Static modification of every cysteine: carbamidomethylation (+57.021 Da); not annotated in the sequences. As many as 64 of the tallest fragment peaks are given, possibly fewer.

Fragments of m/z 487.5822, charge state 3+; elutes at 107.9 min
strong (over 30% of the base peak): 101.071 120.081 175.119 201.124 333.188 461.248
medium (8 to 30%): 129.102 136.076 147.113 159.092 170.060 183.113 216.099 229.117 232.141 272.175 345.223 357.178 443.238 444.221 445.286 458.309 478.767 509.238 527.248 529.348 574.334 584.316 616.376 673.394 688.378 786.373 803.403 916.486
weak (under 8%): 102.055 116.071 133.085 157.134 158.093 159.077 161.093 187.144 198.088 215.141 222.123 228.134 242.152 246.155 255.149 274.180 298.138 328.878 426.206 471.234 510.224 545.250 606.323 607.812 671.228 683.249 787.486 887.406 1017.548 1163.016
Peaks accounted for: 101.071 = imm. Q; 158.093 = y1-NH3; 159.077 = internal SA; 175.119 = y1; 187.144 = internal TL-CO; 198.088 = internal QS-H2O; 201.124 = a2; 215.141 = internal TL; 216.099 = internal QS; 222.123 = y4-H2O²⁺; 228.134 = internal NI; 229.117 = b2; 242.152 = internal LQ; 246.155 = y2; 333.188 = y3; 357.178 = b3; 426.206 = b4-H2O; 443.238 = y4-H2O; 444.221 = y4-NH3; 461.248 = y4; 527.248 = b5-H2O; 545.250 = b5; 574.334 = y5; 607.812 = y11-H2O²⁺; 688.378 = y6; 786.373 = y7-NH3; 803.403 = y7; 887.406 = b8; 916.486 = y8; 1017.548 = y9
Assignment: DLQSTLDNIQSAR
ID confidence: very strong, 99%
Modifications: none
Elemental formula: C59H101N19O24
Precursor mass error: -1.3 ppm
Bond coverage: 11 of 12
Protein match: ATP synthase subunit d, mitochondrial (ATP7, P30902)
Position in protein: 117-129

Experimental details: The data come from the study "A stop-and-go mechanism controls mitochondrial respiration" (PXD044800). The sample originates from Saccharomyces cerevisiae. Sample details: material: mitochondria. Peptides were produced with trypsin as the protease. Acquisition was done on Orbitrap Exploris 480.